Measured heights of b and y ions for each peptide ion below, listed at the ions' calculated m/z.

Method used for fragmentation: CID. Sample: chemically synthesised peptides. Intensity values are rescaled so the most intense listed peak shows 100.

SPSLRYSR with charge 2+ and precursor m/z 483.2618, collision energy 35
175.119;59% <y1>
185.092;38% <b2>
262.151;21% <y2>
271.158;1% <b5 2+>
272.124;14% <b3>
291.161;4% <y4 2+>
347.703;29% <y5 2+>
352.690;6% <b6 2+>
385.208;6% <b4>
391.219;100% <y6 2+>
396.206;9% <b7 2+>
425.214;94% <y3>
439.746;69% <y7 2+>
541.309;36% <b5>
581.315;9% <y4>
694.399;7% <y5>
704.373;19% <b6>
781.432;14% <y6>
791.405;87% <b7>
878.484;1% <y7>

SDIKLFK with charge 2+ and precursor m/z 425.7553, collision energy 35
147.113;6% <y1>
203.066;13% <b2>
268.184;1% <y4 2+>
279.168;1% <b5 2+>
294.181;9% <y2>
316.150;6% <b3>
324.726;100% <y5 2+>
352.703;1% <b6 2+>
382.239;11% <y6 2+>
407.265;24% <y3>
444.245;2% <b4>
535.360;27% <y4>
557.329;8% <b5>
648.444;40% <y5>
704.398;15% <b6>
763.471;2% <y6>

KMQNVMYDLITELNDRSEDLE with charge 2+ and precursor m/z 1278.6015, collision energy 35
376.171;1% <y3>
388.201;1% <b3>
502.244;1% <b4>
505.214;1% <y4>
592.246;1% <y5>
601.313;7% <b5>
610.276;1% <y10 2+>
669.333;1% <b11 2+>
717.341;5% <y12 2+>
732.353;7% <b6>
748.347;24% <y6>
790.397;1% <b13 2+>
831.397;2% <y14 2+>
847.418;3% <b14 2+>
863.374;7% <y7>
895.416;9% <b7>
904.932;1% <b15 2+>
912.929;1% <y15 2+>
977.417;20% <y8>
978.449;5% <y16 2+>
982.982;3% <b16 2+>
1010.443;34% <b8>
1026.498;3% <b17 2+>
1027.983;1% <y17 2+>
1085.004;2% <y18 2+>
1090.501;36% <y9>
1091.019;36% <b18 2+>
1123.527;11% <b9>
1148.533;100% <b19 2+>
1149.034;100% <y19 2+>
1205.075;17% <b20 2+>
1214.554;5% <y20 2+>
1219.544;20% <y10>
1236.612;26% <b10>
1320.591;58% <y11>
1337.659;6% <b11>
1433.675;24% <y12>
1466.702;11% <b12>
1546.760;53% <y13>
1579.786;8% <b13>
1661.786;24% <y14>
1693.829;3% <b14>
1808.856;13% <b15>
1824.850;23% <y15>
1955.890;25% <y16>
1964.957;1% <b16>

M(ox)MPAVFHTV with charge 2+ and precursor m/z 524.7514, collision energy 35
219.134;2% <y2>
252.134;1% <y4 2+>
279.083;33% <b2>
337.187;1% <y6 2+>
356.193;4% <y3>
376.136;1% <b3>
385.713;11% <y7 2+>
415.688;3% <b7 2+>
447.173;5% <b4>
451.234;2% <y8 2+>
466.212;17% <b8 2+>
503.261;15% <y4>
546.241;8% <b5>
602.330;4% <y5>
673.367;2% <y6>
693.310;4% <b6>
770.420;100% <y7>
830.369;3% <b7>
901.460;1% <y8>
931.416;2% <b8>

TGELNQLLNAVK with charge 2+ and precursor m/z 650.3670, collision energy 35
246.181;11% <y2>
288.119;26% <b3>
317.218;18% <y3>
329.218;1% <y6 2+>
393.248;1% <y7 2+>
401.203;19% <b4>
431.261;75% <y4>
450.269;2% <y8 2+>
506.811;6% <y9 2+>
515.246;13% <b5>
544.345;64% <y5>
571.332;8% <y10 2+>
599.843;4% <y11 2+>
643.305;3% <b6>
657.429;41% <y6>
756.389;15% <b7>
785.488;43% <y7>
869.473;26% <b8>
899.531;100% <y8>
983.516;9% <b9>
1012.615;41% <y9>
1054.553;15% <b10>
1141.658;4% <y10>
1153.621;37% <b11>
1198.679;1% <y11>

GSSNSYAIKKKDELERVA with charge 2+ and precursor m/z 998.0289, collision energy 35
345.224;8% <y3>
346.136;2% <b4>
433.168;2% <b5>
474.267;3% <y4>
544.309;5% <y9 2+>
587.351;26% <y5>
596.231;9% <b6>
640.336;1% <b12 2+>
664.898;3% <y11 2+>
667.268;6% <b7>
700.417;11% <y12 2+>
716.394;88% <y6>
761.399;5% <b14 2+>
780.352;13% <b8>
781.949;9% <y13 2+>
825.465;16% <y14 2+>
825.920;16% <b15 2+>
831.421;61% <y7>
882.486;19% <y15 2+>
903.971;40% <b16 2+>
908.447;22% <b9>
926.002;14% <y16 2+>
953.505;64% <b17 2+>
959.516;70% <y8>
969.518;5% <y17 2+>
1036.542;32% <b10>
1087.611;99% <y9>
1164.637;28% <b11>
1215.706;100% <y10>
1279.664;51% <b12>
1328.790;30% <y11>
1399.827;30% <y12>
1408.707;11% <b13>
1521.791;4% <b14>
1562.890;5% <y13>
1649.922;5% <y14>
1650.833;12% <b15>

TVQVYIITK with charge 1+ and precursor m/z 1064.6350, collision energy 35
329.182;16% <b3>
361.245;13% <y3>
428.250;24% <b4>
474.329;45% <y4>
591.314;58% <b5>
637.392;51% <y5>
704.398;100% <b6>
736.460;29% <y6>
817.482;37% <b7>
864.519;25% <y7>
918.529;23% <b8>
963.587;2% <y8>

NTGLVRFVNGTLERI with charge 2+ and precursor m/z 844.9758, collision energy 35
273.119;1% <b3>
288.203;2% <y2>
386.203;1% <b4>
417.246;1% <y3>
444.259;1% <b8 2+>
451.259;1% <y8 2+>
485.272;1% <b5>
501.280;1% <b9 2+>
524.793;1% <y9 2+>
530.330;1% <y4>
580.315;1% <b11 2+>
631.377;1% <y5>
641.373;5% <b6>
652.378;1% <y11 2+>
688.399;3% <y6>
708.920;2% <y12 2+>
737.430;4% <y13 2+>
779.428;19% <b14 2+>
787.954;4% <y14 2+>
788.441;100% <b7>
802.442;5% <y7>
887.510;3% <b8>
901.510;4% <y8>
1001.553;3% <b9>
1048.579;6% <y9>
1058.574;1% <b10>
1159.622;3% <b11>
1204.680;1% <y10>
1272.706;2% <b12>
1401.749;6% <b13>
1473.854;1% <y13>

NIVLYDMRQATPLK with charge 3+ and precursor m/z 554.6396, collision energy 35
179.128;1% <y3 2+>
228.134;12% <b2>
260.197;2% <y2>
265.171;1% <y5 2+>
327.203;6% <b3>
329.200;1% <y6 2+>
357.250;3% <y3>
407.251;4% <y7 2+>
440.287;5% <b4>
458.297;2% <y4>
472.771;7% <y8 2+>
503.263;4% <b8 2+>
529.334;5% <y5>
530.284;4% <y9 2+>
602.811;2% <b10 2+>
603.350;2% <b5>
611.816;12% <y10 2+>
653.335;2% <b11 2+>
657.393;3% <y6>
668.358;30% <y11 2+>
701.861;11% <b12 2+>
717.892;100% <y12 2+>
718.377;95% <b6>
758.403;3% <b13 2+>
774.434;2% <y13 2+>
813.494;3% <y7>
849.417;1% <b7>
944.535;1% <y8>
1402.715;1% <b12>